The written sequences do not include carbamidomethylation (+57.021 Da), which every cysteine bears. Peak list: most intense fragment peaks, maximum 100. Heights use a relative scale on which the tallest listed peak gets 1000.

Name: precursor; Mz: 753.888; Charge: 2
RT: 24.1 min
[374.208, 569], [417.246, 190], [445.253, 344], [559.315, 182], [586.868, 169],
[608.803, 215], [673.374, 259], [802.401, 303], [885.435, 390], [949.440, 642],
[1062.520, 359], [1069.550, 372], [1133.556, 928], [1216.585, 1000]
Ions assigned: y5 = 559.315, y7 +EN = 802.401, y8 +M[Oxidation] = 949.440, y9 +I = 1062.520, y10 +A = 1133.556, b3 +LIM[Oxidation] = 374.208, b4 +A = 445.253, y8-CH4SO = 885.435, y11-CH4SO = 1216.585
Peptide matches: {"LIM[Oxidation]AIM[Oxidation]ENQNLGK": "near certain"}
Modified residues: oxidation on M3 and oxidation on M6
Molecular formula: C63H111N17O21S2
Share of listed intensity explained: 80%
Cleavages seen: 5 of 12
Order not fixed by the main ion series: L1-M3, E7-N8, Q9-K13

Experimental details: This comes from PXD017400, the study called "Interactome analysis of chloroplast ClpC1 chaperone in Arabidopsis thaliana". The sample comes from Arabidopsis thaliana. Conditions of this sample: material: rosette leaf, StrepTactin affinity eluate. Digested with trypsin. MS/MS acquired on Q Exactive.